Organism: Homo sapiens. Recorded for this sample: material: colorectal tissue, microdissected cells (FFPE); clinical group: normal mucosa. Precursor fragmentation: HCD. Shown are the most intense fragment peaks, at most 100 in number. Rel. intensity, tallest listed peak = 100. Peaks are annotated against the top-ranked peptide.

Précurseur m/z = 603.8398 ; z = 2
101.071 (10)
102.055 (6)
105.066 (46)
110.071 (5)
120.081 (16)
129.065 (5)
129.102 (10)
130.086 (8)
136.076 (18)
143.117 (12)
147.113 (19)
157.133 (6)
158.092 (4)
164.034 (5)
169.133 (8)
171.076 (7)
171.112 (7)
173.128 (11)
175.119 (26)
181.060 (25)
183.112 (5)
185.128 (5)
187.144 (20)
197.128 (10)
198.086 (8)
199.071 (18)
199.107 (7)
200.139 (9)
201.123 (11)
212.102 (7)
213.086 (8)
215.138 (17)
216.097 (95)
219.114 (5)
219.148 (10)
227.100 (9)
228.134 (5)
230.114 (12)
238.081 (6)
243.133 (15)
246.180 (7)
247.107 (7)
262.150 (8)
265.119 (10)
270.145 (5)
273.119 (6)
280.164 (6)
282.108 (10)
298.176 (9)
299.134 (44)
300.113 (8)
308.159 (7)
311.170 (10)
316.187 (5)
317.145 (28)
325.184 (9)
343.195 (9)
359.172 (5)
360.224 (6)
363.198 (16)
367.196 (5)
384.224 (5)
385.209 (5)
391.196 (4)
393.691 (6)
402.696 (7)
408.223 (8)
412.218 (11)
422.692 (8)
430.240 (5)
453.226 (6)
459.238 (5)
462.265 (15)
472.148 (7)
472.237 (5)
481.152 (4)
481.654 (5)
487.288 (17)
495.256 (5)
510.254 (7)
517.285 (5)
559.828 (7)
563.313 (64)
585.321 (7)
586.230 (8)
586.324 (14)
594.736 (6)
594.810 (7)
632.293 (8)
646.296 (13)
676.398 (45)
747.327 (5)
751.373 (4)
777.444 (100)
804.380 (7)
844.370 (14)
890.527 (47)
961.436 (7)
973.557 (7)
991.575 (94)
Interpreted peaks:
101.071 → imm(Q)
158.092 → y1-NH3
173.128 → internal-TV-CO
175.119 → y1
183.112 → internal-TV-H2O
187.144 → internal-TL-CO
197.128 → internal-TL-H2O
198.086 → b2-H2O
199.071 → b2-NH3
201.123 → internal-TV
212.102 → internal-QT-H2O
215.138 → internal-TL
216.097 → b2
230.114 → internal-QT
262.150 → y2
298.176 → internal-TLT-H2O
299.134 → b3-H2O
316.187 → internal-TLT
317.145 → b3
325.184 → internal-QTL-H2O
343.195 → internal-QTL
363.198 → y3
412.218 → b4-H2O
462.265 → y4
487.288 → y9-H2O 2+
563.313 → y5
676.398 → y6
777.444 → y7
890.527 → y8
973.557 → y9-H2O
991.575 → y9
Best match: SQTLTLTVTSR
How sure: secure, 99%
Mods: none | Elemental formula: C50H91N15O19 | Theoretical neutral mass: 1205.6616 Da | Precursor error: +2.9 ppm | Matched intensity: 57% | From protein: Calcium-activated chloride channel regulator 1 (CLCA1, A8K7I4) | Precursor neutral mass: 1205.665 Da